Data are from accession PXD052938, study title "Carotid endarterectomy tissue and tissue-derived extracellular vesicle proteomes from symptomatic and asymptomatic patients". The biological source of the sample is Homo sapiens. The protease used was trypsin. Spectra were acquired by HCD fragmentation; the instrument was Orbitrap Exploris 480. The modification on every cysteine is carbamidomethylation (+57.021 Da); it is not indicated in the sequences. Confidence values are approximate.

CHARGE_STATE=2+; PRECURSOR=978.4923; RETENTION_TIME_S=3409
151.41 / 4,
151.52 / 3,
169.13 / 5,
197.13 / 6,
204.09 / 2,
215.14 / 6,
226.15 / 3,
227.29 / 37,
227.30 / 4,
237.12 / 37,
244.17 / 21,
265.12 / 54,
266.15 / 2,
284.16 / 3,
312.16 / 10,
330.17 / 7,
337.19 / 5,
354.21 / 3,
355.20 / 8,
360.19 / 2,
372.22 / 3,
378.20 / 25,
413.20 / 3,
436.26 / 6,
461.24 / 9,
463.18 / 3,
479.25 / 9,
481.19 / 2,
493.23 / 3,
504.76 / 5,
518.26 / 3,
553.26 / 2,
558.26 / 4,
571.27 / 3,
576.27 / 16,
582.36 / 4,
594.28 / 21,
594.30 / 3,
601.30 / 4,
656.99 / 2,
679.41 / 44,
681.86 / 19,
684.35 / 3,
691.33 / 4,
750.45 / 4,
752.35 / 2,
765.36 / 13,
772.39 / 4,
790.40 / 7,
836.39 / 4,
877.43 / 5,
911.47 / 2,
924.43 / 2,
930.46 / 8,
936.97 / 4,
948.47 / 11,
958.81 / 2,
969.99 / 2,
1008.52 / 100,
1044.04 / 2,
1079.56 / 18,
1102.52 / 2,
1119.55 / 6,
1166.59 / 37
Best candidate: unknown
Observed mass: 1954.970 Da